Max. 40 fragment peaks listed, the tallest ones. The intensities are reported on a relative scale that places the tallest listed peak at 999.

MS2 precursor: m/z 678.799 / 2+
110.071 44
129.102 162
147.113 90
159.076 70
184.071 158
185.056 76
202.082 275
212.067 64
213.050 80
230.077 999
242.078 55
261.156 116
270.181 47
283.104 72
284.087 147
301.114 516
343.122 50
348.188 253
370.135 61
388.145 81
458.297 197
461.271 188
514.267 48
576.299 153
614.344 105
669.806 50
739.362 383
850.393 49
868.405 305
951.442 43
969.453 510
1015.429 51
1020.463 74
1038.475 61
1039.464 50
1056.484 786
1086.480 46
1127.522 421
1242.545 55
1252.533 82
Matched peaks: y1-H2O (129.102), y1 (147.113), int AS (159.076), a2 (202.082), b2-H2O (212.067), b2-NH3 (213.050), b2 (230.077), y2 (261.156), b3-H2O (283.104), b3-NH3 (284.087), b3 (301.114), y3 (348.188), b4-H2O (370.135), b4 (388.145), y4 (461.271), y5 (576.299), y6 (739.362), y7-H2O (850.393), y7 (868.405), y8-H2O (951.442), y8 (969.453), y9-H2O (1038.475), y9-NH3 (1039.464), y9 (1056.484), y10 (1127.522), y11 (1242.545)
Peptide candidates:
* NN[+0.9840]ASTEYDLSNK (prob. 50%)
* N[+0.9840]NASTEYDLSNK (prob. 50%)
Localization is not certain.
Measured neutral mass: 1355.583 Da

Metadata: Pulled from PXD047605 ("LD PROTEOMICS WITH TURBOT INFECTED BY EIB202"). The sample derives from Scophthalmus maximus. Conditions of this sample: material: liver lipid droplets; time: 48 hours post-injection; treatment: PBS injection (control). Protease used: trypsin. Tandem mass spectra were obtained on Q Exactive HF by means of HCD fragmentation.